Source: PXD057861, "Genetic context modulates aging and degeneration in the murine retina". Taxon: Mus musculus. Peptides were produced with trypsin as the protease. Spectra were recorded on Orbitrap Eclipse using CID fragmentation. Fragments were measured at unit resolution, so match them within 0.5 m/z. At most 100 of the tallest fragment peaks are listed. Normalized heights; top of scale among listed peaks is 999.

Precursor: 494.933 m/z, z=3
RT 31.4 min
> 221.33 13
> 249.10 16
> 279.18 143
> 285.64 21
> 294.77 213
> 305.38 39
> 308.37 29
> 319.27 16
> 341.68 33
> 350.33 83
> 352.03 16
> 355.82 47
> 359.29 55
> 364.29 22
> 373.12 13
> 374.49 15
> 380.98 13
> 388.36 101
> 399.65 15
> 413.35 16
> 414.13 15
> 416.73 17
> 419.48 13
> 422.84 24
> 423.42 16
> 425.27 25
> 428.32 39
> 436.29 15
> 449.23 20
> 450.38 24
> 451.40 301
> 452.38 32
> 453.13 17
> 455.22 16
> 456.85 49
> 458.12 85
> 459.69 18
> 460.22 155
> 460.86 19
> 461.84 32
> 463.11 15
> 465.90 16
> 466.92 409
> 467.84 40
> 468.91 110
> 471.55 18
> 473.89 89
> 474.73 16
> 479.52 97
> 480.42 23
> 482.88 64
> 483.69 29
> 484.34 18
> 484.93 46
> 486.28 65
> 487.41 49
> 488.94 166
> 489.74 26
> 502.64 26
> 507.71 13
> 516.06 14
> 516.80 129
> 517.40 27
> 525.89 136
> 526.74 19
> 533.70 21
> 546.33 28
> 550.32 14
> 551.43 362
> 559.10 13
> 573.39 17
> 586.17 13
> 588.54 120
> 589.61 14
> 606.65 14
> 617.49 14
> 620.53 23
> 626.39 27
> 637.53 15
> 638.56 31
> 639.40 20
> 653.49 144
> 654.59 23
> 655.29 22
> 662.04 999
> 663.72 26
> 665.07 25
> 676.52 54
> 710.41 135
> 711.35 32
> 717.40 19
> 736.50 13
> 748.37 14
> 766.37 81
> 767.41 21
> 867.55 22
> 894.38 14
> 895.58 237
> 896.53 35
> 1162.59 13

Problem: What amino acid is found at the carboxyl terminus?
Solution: Residue: lysine (K).

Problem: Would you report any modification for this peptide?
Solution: Yes (a TMTpro tag on the N-terminus and a TMTpro tag on K7).

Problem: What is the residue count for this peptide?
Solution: The peptide has 7 residues.

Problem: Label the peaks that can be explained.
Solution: 466.92 [y5 2+], 551.43 [b2], 451.40 [y1], 895.58 [b5], 294.77 [y2 2+], 516.80 [b6 2+], 588.54 [y2], 458.12 [y5-H2O 2+], 350.33 [y6 3+ or y3-H2O 2+], 766.37 [b4], 359.29 [y3 2+], 896.53 [b5 isotope], 452.38 [y1 isotope], 638.56 [b3], 767.41 [b4 isotope], 589.61 [y2 isotope]

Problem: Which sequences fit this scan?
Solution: (tmtpro)-MDSQEHK(tmtpro)
Reliability: 98%
Not ruled out: n/a